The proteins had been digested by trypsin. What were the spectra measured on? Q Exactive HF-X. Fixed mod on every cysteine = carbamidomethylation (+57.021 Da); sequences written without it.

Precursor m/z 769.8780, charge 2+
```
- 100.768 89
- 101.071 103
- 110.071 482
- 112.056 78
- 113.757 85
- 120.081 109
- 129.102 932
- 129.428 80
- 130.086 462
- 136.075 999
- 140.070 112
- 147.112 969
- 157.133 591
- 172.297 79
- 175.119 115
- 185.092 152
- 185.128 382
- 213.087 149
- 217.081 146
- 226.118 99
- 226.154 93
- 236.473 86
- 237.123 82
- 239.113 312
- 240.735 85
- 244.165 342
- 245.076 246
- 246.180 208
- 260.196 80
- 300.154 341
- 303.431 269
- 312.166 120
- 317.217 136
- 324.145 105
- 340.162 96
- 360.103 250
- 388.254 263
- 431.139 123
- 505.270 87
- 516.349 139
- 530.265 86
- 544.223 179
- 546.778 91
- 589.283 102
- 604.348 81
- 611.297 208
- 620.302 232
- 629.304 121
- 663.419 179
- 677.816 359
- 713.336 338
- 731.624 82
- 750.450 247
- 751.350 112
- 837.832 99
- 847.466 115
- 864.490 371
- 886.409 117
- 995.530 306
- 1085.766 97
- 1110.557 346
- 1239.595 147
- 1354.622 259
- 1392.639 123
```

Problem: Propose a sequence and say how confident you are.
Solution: LADEDMNSFKAAVK (near certain)

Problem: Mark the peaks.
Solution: 120.081 = Imm-F; 129.102 = y1-H2O; 130.086 = y1-NH3; 147.112 = y1; 157.133 = a2; 185.128 = b2; 217.081 = internal DE-CO; 245.076 = internal DE; 246.180 = y2; 300.154 = b3; 317.217 = y3; 360.103 = internal DED; 388.254 = y4; 431.139 = internal ADED; 516.349 = y5; 544.223 = b5; 546.778 = y10-H2O 2+; 611.297 = y11-H2O 2+; 620.302 = y11 2+; 663.419 = y6; 677.816 = y12 2+; 713.336 = y13 2+; 750.450 = y7; 847.466 = y8-NH3; 864.490 = y8; 995.530 = y9; 1110.557 = y10; 1239.595 = y11; 1354.622 = y12; 1392.639 = b13

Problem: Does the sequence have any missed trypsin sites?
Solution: 1 left uncut: after K10.

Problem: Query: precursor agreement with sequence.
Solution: Theoretical m/z = 769.8796, thus error = -2.1 ppm.

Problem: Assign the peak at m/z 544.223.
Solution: The peak at m/z 544.223 is b5: the first 5 residues (LADED), charge 1+.

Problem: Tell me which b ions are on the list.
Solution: b2, b3, b5 and b13.